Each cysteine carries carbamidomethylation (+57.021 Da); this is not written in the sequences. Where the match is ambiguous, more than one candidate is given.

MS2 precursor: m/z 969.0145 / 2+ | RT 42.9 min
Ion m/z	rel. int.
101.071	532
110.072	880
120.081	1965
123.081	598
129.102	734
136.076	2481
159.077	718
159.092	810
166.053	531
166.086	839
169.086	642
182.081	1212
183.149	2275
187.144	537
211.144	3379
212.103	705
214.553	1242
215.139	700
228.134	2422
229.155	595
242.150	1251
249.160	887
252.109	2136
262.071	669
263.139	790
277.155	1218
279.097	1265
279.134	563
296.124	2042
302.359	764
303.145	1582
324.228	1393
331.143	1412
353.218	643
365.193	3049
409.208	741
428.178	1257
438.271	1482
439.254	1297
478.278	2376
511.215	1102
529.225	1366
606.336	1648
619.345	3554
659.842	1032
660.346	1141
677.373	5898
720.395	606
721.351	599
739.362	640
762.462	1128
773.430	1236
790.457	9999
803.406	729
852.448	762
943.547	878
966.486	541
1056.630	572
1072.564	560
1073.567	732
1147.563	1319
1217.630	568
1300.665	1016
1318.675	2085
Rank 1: NHLIQALPNTDTPLLNY [99%]
Modified residues: none | Error: +4.7 ppm | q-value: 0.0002 | Observed mass: 1936.014 Da | Order not fixed by the main ion series: N1-H2, P8-D11, P13-L14
Peak identities: 182.081: y1+; 296.124: y2+; 409.208: y3+; 619.345: y5+; 720.395: y6+; 1147.563: y10+; 252.109: b2+; 365.193: b3+; 478.278: b4+; 606.336: b5+; 677.373: b6+; 790.457: b7+; 1217.630: b11+; 1318.675: b12+; 659.842: b12++; 279.097: y2-NH3+; 660.346: b6-NH3+; 773.430: b7-NH3+; 1300.665: b12-H2O+; 762.462: a7+; 183.149: internal-LP-CO; 211.144: internal-LP; 212.103: internal-PN; 228.134: internal-LN; 242.150: internal-IQ; 324.228: internal-PLL; 428.178: internal-PNTD; 438.271: internal-PLLN; 529.225: internal-PNTDT; 101.071: immonium Q; 110.072: immonium H; 136.076: immonium Y

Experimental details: Material from Legionella pneumophila was analysed. The digesting enzyme was trypsin. Fragmentation was carried out by HCD, with Q Exactive as the instrument.